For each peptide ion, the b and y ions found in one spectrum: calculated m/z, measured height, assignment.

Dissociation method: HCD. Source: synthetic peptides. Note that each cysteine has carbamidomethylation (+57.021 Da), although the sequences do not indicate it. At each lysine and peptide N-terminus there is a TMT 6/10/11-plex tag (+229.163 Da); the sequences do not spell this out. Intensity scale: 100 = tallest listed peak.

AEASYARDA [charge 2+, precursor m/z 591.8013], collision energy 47
205.082 10 y2
301.207 29 b1
361.183 12 y3
430.250 55 b2
432.220 7 y4
501.287 52 b3
588.319 100 b4
595.283 5 y5
682.315 16 y6
751.382 27 b5
753.353 19 y7
822.419 12 b6
882.395 6 y8

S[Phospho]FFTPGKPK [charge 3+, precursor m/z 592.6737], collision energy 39
376.276 13 y1
397.169 18 b1
415.797 4 y3^2
444.308 8 y4^2
473.328 100 y2
492.834 96 y5^2
543.358 28 y6^2
616.892 13 y7^2
652.346 3 b7^2
690.426 11 y8^2
691.305 3 b3
887.608 5 y4
984.661 21 y5
1085.708 3 y6

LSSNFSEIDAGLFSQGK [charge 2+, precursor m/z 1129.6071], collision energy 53
343.254 100 b1
376.276 18 y1
430.286 59 b2
433.297 23 y2
517.318 35 b3
561.356 5 y3
631.361 54 b4
648.388 7 y4
778.430 14 b5
795.456 3 y5
865.462 11 b6
994.504 6 b7
1222.615 2 b9

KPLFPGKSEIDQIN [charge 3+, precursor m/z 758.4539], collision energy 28
133.061 24 y1
246.145 28 y2
294.218 32 b1^2
374.203 4 y3
399.286 24 b3^2
472.820 100 b4^2
489.230 4 y4
521.347 4 b5^2
587.428 32 b1
665.364 28 y10^2
728.486 12 b7^2
738.898 8 y11^2
772.002 8 b8^2
797.565 8 b3
836.524 12 b9^2
843.967 8 y13^2
893.066 28 b10^2
944.633 16 b4
950.579 40 b11^2
1014.608 80 b12^2
1071.151 24 b13^2
1329.721 16 y10

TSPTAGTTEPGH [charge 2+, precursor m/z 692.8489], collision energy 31
156.077 51 y1
213.098 8 y2
310.151 100 y3
331.218 3 b1
418.250 8 b2
540.241 2 y5
616.350 4 b4
687.387 8 b5
744.409 4 b6
845.457 9 b7
946.504 12 b8
1075.547 79 b9
1229.621 14 b11

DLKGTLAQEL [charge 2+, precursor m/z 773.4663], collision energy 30
132.102 2 y1
261.145 2 y2
345.197 14 b1
389.203 3 y3
458.281 3 b2
460.240 1 y4
487.308 12 b5^2
543.850 27 b6^2
579.368 35 b7^2
643.398 75 b8^2
707.919 100 b9^2
815.539 3 b3
872.561 1 b4
973.608 3 b5
1086.692 5 b6
1088.651 2 y8
1157.729 6 b7
1201.735 6 y9
1285.788 1 b8

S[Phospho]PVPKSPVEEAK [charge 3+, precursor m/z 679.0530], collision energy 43
376.276 31 y1
397.169 50 b1
447.313 32 y2
451.263 1 y6^2
567.820 1 b6^2
576.355 21 y3
593.290 8 b3
673.408 6 y8^2
705.398 25 y4
721.935 100 y9^2
771.469 5 y10^2
804.466 6 y5
819.995 16 y11^2
901.519 36 y6
988.551 15 y7
1442.862 3 y9

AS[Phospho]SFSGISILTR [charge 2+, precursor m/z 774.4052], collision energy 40
175.119 100 y1
276.167 19 y2
301.207 70 b1
389.251 18 y3
468.206 6 b2
502.335 10 y4
555.238 2 b3
589.367 15 y5
702.306 3 b4
702.451 5 y6
759.472 15 y7
846.360 6 b6
846.504 18 y8
959.444 4 b7
993.573 14 y9
1080.605 29 y10

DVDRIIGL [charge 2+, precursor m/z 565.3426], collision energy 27
132.102 7 y1
189.123 33 y2
302.207 17 y3
345.197 44 b1
358.200 49 b4^2
414.742 20 b5^2
444.266 9 b2
471.285 85 b6^2
499.795 33 b7^2
559.292 100 b3
571.393 92 y5
686.420 11 y6
785.488 45 y7

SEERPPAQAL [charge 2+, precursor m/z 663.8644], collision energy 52
132.102 42 y1
203.139 9 y2
317.202 56 b1
402.235 1 y4
414.724 2 b5^2
446.245 100 b2
498.769 2 b7^2
499.287 17 y5
575.287 62 b3
596.340 49 y6
731.389 2 b4
752.441 3 y7
828.441 2 b5
881.484 6 y8
1010.527 2 y9

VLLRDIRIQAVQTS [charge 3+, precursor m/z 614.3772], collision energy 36
106.050 42 y1
207.098 56 y2
329.239 12 b1
335.156 10 y3
356.258 20 b4^2
413.771 100 b5^2
470.313 40 b6^2
548.364 14 b7^2
555.407 4 b3
604.906 20 b8^2
668.935 12 b9^2
704.453 26 b10^2
818.017 44 b12^2
1015.589 18 y9
1130.616 4 y10